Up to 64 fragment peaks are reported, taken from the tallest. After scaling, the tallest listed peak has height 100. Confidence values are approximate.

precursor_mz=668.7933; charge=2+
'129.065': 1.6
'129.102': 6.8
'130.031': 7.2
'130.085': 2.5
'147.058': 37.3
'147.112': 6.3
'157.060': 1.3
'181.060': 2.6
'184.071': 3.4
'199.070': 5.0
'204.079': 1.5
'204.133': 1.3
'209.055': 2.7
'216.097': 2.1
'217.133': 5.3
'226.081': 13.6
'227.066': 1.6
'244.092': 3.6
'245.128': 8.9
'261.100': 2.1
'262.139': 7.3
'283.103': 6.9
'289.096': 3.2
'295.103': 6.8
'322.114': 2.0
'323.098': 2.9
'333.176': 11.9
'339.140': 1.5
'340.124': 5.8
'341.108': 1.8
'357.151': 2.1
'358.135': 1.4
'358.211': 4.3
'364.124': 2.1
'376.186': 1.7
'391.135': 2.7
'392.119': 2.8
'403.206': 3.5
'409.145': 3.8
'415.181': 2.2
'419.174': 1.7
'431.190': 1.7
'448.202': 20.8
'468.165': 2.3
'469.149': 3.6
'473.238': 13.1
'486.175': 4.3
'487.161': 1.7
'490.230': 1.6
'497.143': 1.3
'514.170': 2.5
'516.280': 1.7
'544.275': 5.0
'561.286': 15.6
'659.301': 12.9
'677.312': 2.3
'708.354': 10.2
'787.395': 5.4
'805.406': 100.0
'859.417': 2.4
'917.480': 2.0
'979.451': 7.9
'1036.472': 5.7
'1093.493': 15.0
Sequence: ENGGC(+71.04)PFLDADK
Est. probability: 90%
Next best: none
Modified residues: propionamide on C5; Formula: C56H85N15O21S; Share of listed intensity explained: 73%; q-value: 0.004; From protein: OmpA/MotB domain protein (Fjoh_0697, A5FM39); Location: 322-333; Order taken from the database: E1-N2
Peak identities: y7 805.406, y4 448.202, y5 561.286, y10 1093.493, b2-H2O 226.081, internal PFLD 473.238, internal PFLDAD 659.301, y3 333.176, y6 708.354, internal PF 245.128, y8 979.451, y2 262.139, b3-H2O 283.103, y1-H2O 129.102, y1 147.112, b4-H2O 340.124, y9 1036.472, y7-H2O 787.395, internal PF-CO 217.133, internal PFLDA 544.275, internal PFL 358.211, b2 244.092, y7^2 403.206, internal GGC(+71.04) 289.096, b5-H2O 514.170, y1-NH3 130.085, internal LDAD 415.181, a2 216.097, b4-NH3 341.108, internal FLD 376.186, internal C(+71.04)PF 419.174, y8^2 490.230, b2-NH3 227.066, b4 358.135

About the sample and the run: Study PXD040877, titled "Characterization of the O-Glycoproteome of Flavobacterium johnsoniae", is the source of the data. Organism: Flavobacterium johnsoniae UW101. Experimental condition: strain: UW101; extract: SDS-PAGE gel bands, trypsin digest. Digestion: trypsin. The instrument was Orbitrap Fusion Lumos.